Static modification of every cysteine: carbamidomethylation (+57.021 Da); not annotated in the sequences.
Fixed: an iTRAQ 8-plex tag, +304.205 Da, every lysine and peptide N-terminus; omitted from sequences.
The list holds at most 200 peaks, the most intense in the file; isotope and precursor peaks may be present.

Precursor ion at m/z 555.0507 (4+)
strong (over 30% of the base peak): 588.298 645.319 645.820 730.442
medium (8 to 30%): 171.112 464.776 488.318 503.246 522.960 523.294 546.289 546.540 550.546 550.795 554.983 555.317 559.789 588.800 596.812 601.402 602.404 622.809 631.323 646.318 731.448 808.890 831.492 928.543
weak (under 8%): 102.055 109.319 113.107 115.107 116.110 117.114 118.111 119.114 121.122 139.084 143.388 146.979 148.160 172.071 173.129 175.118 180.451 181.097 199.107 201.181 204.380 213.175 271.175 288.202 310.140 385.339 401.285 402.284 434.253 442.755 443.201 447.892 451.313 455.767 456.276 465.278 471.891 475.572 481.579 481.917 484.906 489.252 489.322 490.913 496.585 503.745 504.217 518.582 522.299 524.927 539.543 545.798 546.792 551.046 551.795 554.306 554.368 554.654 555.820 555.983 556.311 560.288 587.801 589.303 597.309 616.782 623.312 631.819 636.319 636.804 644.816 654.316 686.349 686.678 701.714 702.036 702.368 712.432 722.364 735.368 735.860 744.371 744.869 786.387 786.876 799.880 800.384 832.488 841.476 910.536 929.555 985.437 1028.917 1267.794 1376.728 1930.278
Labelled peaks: 175.118 (y1 +R) | 288.202 (y2 +L) | 401.285 (y3 +I) | 488.318 (y4 +S) | 601.402 (y5 +I) | 730.442 (y6 +E) | 831.492 (y7 +T) | 928.543 (y8 +P) | 464.776 (y8++) | 434.253 (b1 +E) | 503.246 (b7++) | 559.789 (b8++ +I) | 588.298 (b9++ +G) | 645.319 (b10++ +N) | 744.371 (b12++ +PT) | 808.890 (b13++ +E) | 271.175 (y2-NH3) | 712.432 (y6-H2O) | 910.536 (y8-H2O) | 455.767 (y8-H2O++) | 636.319 (b10-H2O++) | 636.804 (b10-NH3++) | 735.368 (b12-H2O++) | 735.860 (b12-NH3++) | 799.880 (b13-H2O++) | 800.384 (b13-NH3++) | 550.546 (precursor-H2O++++) | 550.795 (precursor-NH3++++) | 171.112 (IG internal) | 172.071 (GN internal) | 181.097 (PT-H2O internal) | 199.107 (PT internal) | 102.055 (Imm-E) | 113.107 (reporter ion) | 115.107 (reporter ion) | 116.110 (reporter ion) | 117.114 (reporter ion) | 118.111 (reporter ion) | 119.114 (reporter ion) | 121.122 (reporter ion) | 465.278 (y8++ M+1) | 489.322 (y4 M+1) | 503.745 (b7++ M+1) | 551.046 (precursor-NH3++++ M+1) | 560.288 (b8++ M+1) | 588.800 (b9++ M+1) | 589.303 (b9++ M+2) | 602.404 (y5 M+1) | 645.820 (b10++ M+1) | 646.318 (b10++ M+2) | 731.448 (y6 M+1) | 744.869 (b12++ M+1) | 832.488 (y7 M+1)
Suggested sequence: EGGRDGEIGNPTEISILR (prob. 0.99)
PTMs: only the fixed ones
Elemental formula: C86[13C]7H157N28[15N]O33
Calculated monoisotopic mass: 2216.1704 Da
Error: +1.5 ppm
Intensity explained: 69%
Bond coverage: 12 of 17
Protein's organism: Phaeodactylum tricornutum

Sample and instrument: The sample under study is from Phaeodactylum tricornutum. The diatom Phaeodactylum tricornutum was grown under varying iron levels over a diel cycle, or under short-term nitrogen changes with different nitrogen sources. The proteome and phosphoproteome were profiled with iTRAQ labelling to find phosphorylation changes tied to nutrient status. Sample conditions: material: cells. Proteins were digested with trypsin. Tandem mass spectra were obtained on LTQ Orbitrap Velos.